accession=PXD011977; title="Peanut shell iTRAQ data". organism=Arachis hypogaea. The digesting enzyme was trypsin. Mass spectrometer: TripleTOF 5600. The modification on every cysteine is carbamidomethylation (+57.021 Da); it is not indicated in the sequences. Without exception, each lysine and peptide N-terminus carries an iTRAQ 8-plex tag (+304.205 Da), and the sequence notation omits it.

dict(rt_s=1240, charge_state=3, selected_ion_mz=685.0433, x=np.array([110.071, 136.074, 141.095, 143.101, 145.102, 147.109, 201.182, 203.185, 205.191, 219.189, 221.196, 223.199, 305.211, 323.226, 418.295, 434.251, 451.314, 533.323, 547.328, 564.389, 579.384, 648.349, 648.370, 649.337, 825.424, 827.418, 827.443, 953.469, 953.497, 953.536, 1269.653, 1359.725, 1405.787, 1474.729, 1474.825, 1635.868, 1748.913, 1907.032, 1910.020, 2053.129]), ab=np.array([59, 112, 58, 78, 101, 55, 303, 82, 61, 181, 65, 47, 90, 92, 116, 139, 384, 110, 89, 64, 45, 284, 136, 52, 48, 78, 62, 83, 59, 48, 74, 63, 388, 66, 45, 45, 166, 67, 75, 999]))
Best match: IN(deam)DIRVEVDDQK (confidence 0.98)
Calculated mass: 2052.1313 Da
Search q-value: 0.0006
Marked peaks: 305.211 is whole tag; 418.295 is b1; 451.314 is y1; 533.323 is b2; 579.384 is y2; 648.349 is b3; 1359.725 is b9; 1405.787 is y9; 1635.868 is y11; 2053.129 is precursor